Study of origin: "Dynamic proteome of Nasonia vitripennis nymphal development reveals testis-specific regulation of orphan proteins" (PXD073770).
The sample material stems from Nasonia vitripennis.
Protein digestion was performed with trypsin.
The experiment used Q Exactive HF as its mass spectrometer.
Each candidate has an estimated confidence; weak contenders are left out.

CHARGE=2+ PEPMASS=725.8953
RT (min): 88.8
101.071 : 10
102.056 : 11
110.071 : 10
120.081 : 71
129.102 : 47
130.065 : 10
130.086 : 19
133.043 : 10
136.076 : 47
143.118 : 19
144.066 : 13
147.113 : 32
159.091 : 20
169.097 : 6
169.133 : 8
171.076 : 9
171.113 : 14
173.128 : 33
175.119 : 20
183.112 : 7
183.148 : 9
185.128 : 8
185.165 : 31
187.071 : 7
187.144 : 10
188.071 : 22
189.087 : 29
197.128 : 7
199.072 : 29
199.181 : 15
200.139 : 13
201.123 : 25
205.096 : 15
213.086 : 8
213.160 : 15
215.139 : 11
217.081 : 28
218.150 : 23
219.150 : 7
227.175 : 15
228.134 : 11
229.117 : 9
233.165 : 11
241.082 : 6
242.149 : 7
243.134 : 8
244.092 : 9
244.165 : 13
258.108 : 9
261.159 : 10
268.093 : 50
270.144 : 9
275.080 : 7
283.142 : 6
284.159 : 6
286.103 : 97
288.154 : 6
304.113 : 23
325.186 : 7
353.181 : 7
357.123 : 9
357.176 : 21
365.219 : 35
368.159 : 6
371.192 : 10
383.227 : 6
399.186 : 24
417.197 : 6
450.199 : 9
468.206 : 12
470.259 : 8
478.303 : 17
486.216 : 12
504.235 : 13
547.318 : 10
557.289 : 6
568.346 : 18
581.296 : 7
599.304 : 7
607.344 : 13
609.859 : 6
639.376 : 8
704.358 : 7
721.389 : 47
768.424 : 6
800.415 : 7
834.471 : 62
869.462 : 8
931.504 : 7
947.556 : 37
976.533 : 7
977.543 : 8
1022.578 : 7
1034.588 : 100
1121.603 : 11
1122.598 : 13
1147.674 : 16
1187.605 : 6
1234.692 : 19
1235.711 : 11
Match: DTSLSLLNELFAK
Match confidence: almost certain, 99%
Modified residues: none
Theoretical neutral mass: 1449.7715 Da
Matched intensity: 59%
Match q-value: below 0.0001
From protein: E3 ubiquitin-protein ligase CHIP (100120659, A0A7M7GFA2)
Protein positions: 203-215
Neutral mass: 1449.776 Da
Residues the ladder does not order: D1-T2
Assignments:
imm(E)	102.056
imm(F)	120.081
y1-H2O	129.102
y1-NH3	130.086
y1	147.113
a2	189.087
b2-H2O	199.072
internal LL-CO	199.181
y2-H2O	200.139
y2-NH3	201.123
internal EL-CO	215.139
b2	217.081
y2	218.150
internal LL	227.175
internal LN	228.134
internal LF-CO	233.165
internal EL	243.134
internal NE	244.092
internal LF	261.159
internal SLS-H2O	270.144
b3-H2O	286.103
internal SLS	288.154
b3	304.113
internal LNE	357.176
y3	365.219
b4-H2O	399.186
b4	417.197
internal LLNE	470.259
y4	478.303
b5-H2O	486.216
b5	504.235
b6-H2O	599.304
y5	607.344
y6-NH3	704.358
y6	721.389
y7	834.471
y8	947.556
y9	1034.588
y10	1147.674
y11	1234.692